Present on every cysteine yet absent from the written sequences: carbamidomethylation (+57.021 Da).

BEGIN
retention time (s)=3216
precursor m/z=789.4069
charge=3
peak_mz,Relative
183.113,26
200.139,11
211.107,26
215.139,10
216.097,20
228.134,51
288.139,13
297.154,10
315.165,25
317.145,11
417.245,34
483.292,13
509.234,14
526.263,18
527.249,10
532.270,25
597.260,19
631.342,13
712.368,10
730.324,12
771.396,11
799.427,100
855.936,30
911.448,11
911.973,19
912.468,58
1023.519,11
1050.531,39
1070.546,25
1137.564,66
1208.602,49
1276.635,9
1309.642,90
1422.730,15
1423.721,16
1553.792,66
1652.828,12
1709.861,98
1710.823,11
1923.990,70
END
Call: LNSQTIGVMITASHNPAVDNGVK
Conf.: 0.99
Runners-up: none in contention
PTMs: none
Calculated mass: 2365.2060 Da
Share of listed intensity explained: 72%
Bond coverage: 15 of 22
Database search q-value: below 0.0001
From protein: Phosphoacetylglucosamine mutase (SMACR_05188, A0A8S8ZSI7)
Residues: 58-80
Precursor neutral mass: 2365.199 Da
Peak identities:
- a2, 200.14
- b2-NH3, 211.11
- int(TI), 215.14
- int(SQ), 216.10
- b2, 228.13
- int(GVM), 288.14
- b3-H2O, 297.15
- b3, 315.17
- int(SQT), 317.15
- y4, 417.25
- b5-H2O, 526.26
- b5-NH3, 527.25
- y5, 532.27
- y6, 631.34
- y8, 799.43
- y18^2+, 911.97
- y10, 1050.53
- y11, 1137.56
- y12, 1208.60
- y13, 1309.64
- y14, 1422.73
- y14 isotope, 1423.72
- y16, 1652.83
- y17, 1709.86
- y19, 1923.99

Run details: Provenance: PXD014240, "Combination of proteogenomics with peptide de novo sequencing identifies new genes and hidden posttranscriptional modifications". This one is from Sordaria macrospora. Sample conditions: strain: R19027 (wild type); genotype: wild type; genome: PRJNA391581; material: mycelium; time: 7 days; medium: BMM liquid medium; method: trypsin digestion, pH 8. The protease here was trypsin.